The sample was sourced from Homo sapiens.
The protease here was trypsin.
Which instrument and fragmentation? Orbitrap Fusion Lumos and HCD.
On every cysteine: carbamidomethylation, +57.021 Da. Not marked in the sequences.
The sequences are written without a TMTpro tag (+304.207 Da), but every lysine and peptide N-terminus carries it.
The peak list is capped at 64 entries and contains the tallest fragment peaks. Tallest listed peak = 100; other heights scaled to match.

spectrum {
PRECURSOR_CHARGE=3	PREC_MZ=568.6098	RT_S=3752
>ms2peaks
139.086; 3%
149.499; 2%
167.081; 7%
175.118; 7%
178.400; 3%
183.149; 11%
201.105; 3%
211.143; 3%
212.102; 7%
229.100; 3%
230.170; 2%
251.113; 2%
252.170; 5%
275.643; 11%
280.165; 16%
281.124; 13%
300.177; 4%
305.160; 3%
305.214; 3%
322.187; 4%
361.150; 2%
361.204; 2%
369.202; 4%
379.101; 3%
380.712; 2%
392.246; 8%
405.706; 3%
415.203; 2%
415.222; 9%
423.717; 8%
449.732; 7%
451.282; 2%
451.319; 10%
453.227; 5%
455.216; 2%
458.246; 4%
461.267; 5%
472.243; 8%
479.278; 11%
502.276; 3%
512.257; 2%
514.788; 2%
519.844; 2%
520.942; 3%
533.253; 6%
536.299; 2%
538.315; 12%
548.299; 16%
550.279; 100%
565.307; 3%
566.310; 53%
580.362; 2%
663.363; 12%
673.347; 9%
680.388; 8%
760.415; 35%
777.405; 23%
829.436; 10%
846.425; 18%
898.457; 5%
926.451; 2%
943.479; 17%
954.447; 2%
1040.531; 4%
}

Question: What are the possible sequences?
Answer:
* SSSPNS[Phospho]PLPMFR, secure

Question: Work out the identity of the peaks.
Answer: 175.12 y(1), 322.19 y(2), 453.23 y(3), 550.28 y(4), 275.64 y(4)^2, 760.42 y(6), 380.71 y(6)^2, 392.25 b(1), 479.28 b(2), 566.31 b(3), 663.36 b(4), 777.41 b(5), 305.16 y(2)-NH3, 533.25 y(4)-NH3, 829.44 y(7)-H3PO4, 415.22 y(7)-H3PO4^2, 472.24 y(8)-H3PO4^2, 1040.53 y(9)-H3PO4, 461.27 b(2)-H2O, 548.30 b(3)-H2O, 846.43 b(6)-H3PO4, 943.48 b(7)-H3PO4, 451.28 a(2), 538.32 a(3), 183.15 int PL-CO, 201.11 int PM-CO, 211.14 int PL, 212.10 int PN, 229.10 int PM, 379.10 int PNS[Phospho], 305.21 whole tag

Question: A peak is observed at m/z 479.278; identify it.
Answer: The peak at m/z 479.278 is the ion b(2), which here means the first 2 residues (SS), charge 1+.